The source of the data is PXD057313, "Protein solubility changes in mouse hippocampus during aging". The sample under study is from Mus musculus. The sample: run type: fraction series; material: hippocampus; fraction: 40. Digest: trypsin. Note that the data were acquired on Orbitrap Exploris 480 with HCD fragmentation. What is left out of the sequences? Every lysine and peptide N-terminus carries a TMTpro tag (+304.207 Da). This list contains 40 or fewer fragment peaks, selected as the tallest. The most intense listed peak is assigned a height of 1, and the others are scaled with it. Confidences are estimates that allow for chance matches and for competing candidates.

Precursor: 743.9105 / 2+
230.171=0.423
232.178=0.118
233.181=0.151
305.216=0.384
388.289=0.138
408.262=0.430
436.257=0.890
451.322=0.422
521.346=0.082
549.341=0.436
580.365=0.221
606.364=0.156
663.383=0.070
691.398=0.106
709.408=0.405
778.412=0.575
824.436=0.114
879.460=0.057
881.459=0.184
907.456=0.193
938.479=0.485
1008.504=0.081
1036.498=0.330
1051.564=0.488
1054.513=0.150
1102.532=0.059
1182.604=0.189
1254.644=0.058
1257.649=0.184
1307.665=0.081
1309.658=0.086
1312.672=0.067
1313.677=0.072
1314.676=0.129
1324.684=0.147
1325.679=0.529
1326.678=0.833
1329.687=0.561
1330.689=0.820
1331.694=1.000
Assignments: 451.322 y(1) +K | 580.365 y(2) +E | 709.408 y(3) +E | 824.436 y(4) +D | 881.459 y(5) +G | 938.479 y(6) +G | 1051.564 y(7) +L | 436.257 b(1) +M | 549.341 b(2) +L | 606.364 b(3) +G | 663.383 b(4) +G | 778.412 b(5) +D | 907.456 b(6) +E | 1036.498 b(7) +E | 691.398 y(3)-H2O | 408.262 a(1) | 521.346 a(2) | 879.460 a(6) | 1008.504 a(7) | 305.216 tag ion
Proposed sequence: MLGGDEEK
Probability: 0.99
Next best: none
Modified residues: only the fixed ones | Molecular formula: C51[13C]14H109N11[15N]4O21S | Monoisotopic mass: 1485.7994 Da | Precursor error: +4.7 ppm | Matched intensity: 51% | Cleavages seen: 7 of 7 | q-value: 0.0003 | Source protein: Complexin-1 (Cplx1, P63040) | Protein positions: 19-26